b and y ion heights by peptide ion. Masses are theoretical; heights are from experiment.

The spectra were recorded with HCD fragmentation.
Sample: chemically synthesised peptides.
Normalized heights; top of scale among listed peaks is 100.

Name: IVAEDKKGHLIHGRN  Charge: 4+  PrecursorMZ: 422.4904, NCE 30
133.061 21 y1
213.160 10 b2
242.125 18 y4++
298.667 6 y5++
346.183 15 y3
355.209 5 y6++
387.232 9 y10+++
423.738 3 y7++
425.574 10 y11+++
452.249 12 y8++
468.588 9 y12+++
483.242 45 y4
489.772 6 b9++
492.267 100 y13+++
516.297 16 y9++
525.290 48 y14+++
546.314 3 b10++
580.344 14 y10++
596.326 19 y5
637.857 20 y11++
671.385 7 b12++
702.379 17 y12++
709.410 7 y6
737.897 11 y13++
903.491 4 y8

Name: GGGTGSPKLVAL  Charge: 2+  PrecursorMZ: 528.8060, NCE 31
115.050 10 b2
132.102 88 y1
172.072 13 b3
203.139 100 y2
273.119 16 b4
302.207 3 y3
320.723 2 y6++
330.141 4 b5
378.206 2 b9++
417.173 6 b6
543.386 4 y5
640.439 47 y6
642.321 10 b8
727.471 10 y7
755.405 57 b9
784.493 26 y8
854.473 76 b10
885.540 3 y9
925.510 41 b11
942.562 2 y10

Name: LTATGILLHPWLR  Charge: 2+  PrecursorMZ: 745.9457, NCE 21
175.119 19 y1
444.245 10 b5
524.327 10 y8++
552.837 16 y9++
557.329 13 b6
571.335 92 y4
603.361 21 y10++
638.880 62 y11++
670.413 21 b7
689.404 15 y12++
708.394 100 y5
783.497 28 b8
821.478 55 y6
920.556 78 b9
934.562 54 y7
1104.668 29 y9

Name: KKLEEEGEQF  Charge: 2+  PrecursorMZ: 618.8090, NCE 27
166.086 27 y1
257.197 7 b2
294.145 25 y2
370.281 9 b3
407.719 2 b7++
423.187 2 y3
472.240 22 b8++
480.209 3 y4
499.324 13 b4
536.269 100 b9++
609.251 5 y5
628.366 15 b5
738.294 5 y6
757.409 25 b6
814.430 12 b7
867.337 2 y7
943.473 74 b8
980.421 3 y8
1071.532 33 b9
1108.516 5 y9

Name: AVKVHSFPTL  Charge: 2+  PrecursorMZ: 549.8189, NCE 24
132.102 6 y1
171.113 19 b2
233.150 7 y2
299.208 3 b3
330.202 100 y3
385.221 8 b7++
398.276 11 b4
433.748 19 b8++
464.766 28 y8++
477.271 14 y4
484.272 97 b9++
514.300 6 y9++
535.335 33 b5
564.303 8 y5
622.367 13 b6
701.362 12 y6
769.436 66 b7
800.430 13 y7
928.525 22 y8
967.536 6 b9